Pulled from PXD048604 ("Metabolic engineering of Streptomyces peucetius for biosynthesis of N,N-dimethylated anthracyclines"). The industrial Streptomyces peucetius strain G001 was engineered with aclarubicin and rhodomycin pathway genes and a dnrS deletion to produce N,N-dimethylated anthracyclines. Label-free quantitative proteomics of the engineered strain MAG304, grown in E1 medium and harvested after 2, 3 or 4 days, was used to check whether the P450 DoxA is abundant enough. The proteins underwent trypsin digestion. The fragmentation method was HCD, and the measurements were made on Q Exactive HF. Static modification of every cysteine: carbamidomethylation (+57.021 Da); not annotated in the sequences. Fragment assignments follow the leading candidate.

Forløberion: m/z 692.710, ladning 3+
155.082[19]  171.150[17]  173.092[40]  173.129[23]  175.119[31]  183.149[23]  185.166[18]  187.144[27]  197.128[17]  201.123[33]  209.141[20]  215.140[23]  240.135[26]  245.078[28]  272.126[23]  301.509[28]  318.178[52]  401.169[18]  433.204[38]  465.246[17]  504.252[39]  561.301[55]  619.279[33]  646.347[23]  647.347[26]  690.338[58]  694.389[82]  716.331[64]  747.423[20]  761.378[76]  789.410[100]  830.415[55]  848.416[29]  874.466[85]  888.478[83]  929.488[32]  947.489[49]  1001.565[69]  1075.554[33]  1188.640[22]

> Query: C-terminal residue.
Lysine (K).

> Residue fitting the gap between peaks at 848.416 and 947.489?
It works out to 99.073, which fits valine (V) (residue mass 99.068).

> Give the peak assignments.
789.41 → y(7)
888.48 → y(8)
1001.57 → y(9)
690.34 → y(6)
561.30 → y(5)
830.42 → b(8)-H2O
318.18 → y(3)
947.49 → b(9)
173.09 → a(2)
433.20 → y(4)
1075.55 → b(10)
929.49 → b(9)-H2O
848.42 → b(8)
647.35 → b(6)
1188.64 → b(11)
465.25 → b(9)-H2O^2

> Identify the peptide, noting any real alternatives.
* EAPIHVSNVQLVVEKDGNK 99%